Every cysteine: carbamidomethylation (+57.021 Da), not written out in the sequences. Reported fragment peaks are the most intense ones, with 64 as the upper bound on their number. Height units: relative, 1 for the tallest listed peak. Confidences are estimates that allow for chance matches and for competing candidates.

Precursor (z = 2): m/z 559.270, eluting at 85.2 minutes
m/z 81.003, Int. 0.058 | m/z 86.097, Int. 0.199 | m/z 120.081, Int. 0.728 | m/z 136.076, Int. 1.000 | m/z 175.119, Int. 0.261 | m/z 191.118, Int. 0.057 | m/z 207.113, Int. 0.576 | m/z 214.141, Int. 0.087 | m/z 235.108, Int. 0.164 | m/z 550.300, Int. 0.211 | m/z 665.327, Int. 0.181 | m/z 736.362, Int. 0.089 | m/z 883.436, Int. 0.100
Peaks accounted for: 175.12 [y1 +R] | 550.30 [y4 +VFE] | 665.33 [y5 +D] | 736.36 [y6 +A] | 883.44 [y7 +F] | 235.11 [b2 +AY] | 207.11 [a2] | 120.08 [immonium F] | 136.08 [immonium Y]
Matches:
1) AYFADVFER: 0.99
Chemical formula: C53H72N12O15
Calculated monoisotopic mass: 1116.5240 Da
Backbone bonds with an ion: 5 of 8
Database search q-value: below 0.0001

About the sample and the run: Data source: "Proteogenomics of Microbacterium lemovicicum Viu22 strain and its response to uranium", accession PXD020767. Sample species: Microbacterium sp. LEw-1055. Recorded for this sample: strain: Viu22. Digest: trypsin. Instrument: Q Exactive HF.